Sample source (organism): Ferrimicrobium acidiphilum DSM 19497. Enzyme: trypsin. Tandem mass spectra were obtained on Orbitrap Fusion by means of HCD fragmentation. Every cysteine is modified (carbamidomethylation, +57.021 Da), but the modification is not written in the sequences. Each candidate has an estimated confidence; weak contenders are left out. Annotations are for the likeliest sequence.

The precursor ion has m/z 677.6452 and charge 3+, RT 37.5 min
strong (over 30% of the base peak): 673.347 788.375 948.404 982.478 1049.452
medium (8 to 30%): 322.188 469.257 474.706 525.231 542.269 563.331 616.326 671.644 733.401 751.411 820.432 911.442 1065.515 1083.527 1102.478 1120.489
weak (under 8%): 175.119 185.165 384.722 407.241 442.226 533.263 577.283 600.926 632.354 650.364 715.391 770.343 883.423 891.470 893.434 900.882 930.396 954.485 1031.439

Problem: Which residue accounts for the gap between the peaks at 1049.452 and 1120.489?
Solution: That is a gap of 71.037, so it matches alanine (A) (residue mass 71.037).

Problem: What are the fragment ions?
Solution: {"175.119": "y1", "185.165": "a2", "322.188": "y2", "407.241": "b4", "469.257": "y3", "474.706": "y7(2+)", "525.231": "y8(2+)", "533.263": "b11-H2O(2+)", "542.269": "b11(2+)", "563.331": "b6", "616.326": "y4", "632.354": "b7-H2O", "650.364": "b7", "671.644": "precursor-H2O(3+)", "673.347": "y5", "733.401": "b8-H2O", "751.411": "b8", "788.375": "y6", "893.434": "b9-H2O", "900.882": "y16-H2O(2+)", "911.442": "b9", "930.396": "y7-H2O", "948.404": "y7", "954.485": "a10", "982.478": "b10", "1031.439": "y8-H2O", "1049.452": "y8", "1065.515": "b11-H2O", "1083.527": "b11", "1102.478": "y9-H2O", "1120.489": "y9"}

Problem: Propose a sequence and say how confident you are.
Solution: LVGHGVSTCATCDGFFFR
Confidence: 99%

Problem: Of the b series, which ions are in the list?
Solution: b4, b6, b7, b8, b9, b10 and b11.